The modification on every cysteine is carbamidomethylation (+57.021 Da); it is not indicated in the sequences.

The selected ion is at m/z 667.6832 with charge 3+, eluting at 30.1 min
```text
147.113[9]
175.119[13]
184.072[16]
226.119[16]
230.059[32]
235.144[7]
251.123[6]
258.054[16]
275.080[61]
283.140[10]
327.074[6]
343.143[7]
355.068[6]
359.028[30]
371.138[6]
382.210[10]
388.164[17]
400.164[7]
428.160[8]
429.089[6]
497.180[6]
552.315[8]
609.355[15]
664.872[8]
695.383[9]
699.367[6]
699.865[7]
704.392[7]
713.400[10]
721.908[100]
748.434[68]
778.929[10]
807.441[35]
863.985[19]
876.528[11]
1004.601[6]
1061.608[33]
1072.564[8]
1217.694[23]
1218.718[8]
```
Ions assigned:
y13²⁺: 721.908
y6: 748.434
b2: 275.080
y15²⁺: 807.441
y9: 1061.608
y11: 1217.694
y16²⁺: 863.985
b3: 388.164
b2-NH3: 258.054
int PQ: 226.119
y11²⁺: 609.355
y1: 175.119
y7: 876.528
y13-NH3²⁺: 713.400
int LGNP: 382.210
int PQG: 283.140
y14²⁺: 778.929
y12-NH3²⁺: 664.872
b4-NH3: 428.160
y4: 552.315
b3-NH3: 371.138
Likeliest peptide: CNLGNPQGVGQKPVTYLR - 99%
Mods: only the fixed ones | Calculated monoisotopic mass: 2000.0262 Da | Explained intensity: 72% | Cleavages seen: 10 of 17 | Observed mass: 2000.028 Da | Order taken from the database: C1-N2, P6-Q7, G8-V9, G10-Q11, P13-V14, T15-L17

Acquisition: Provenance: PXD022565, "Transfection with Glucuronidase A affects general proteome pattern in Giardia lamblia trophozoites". Sample from Giardia duodenalis assemblage B. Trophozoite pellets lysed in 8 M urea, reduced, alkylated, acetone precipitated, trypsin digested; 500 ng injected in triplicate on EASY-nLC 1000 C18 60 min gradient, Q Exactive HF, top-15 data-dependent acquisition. Proteolytic enzyme: trypsin. Mass spectrometer: Q Exactive HF. Fragmentation method: HCD.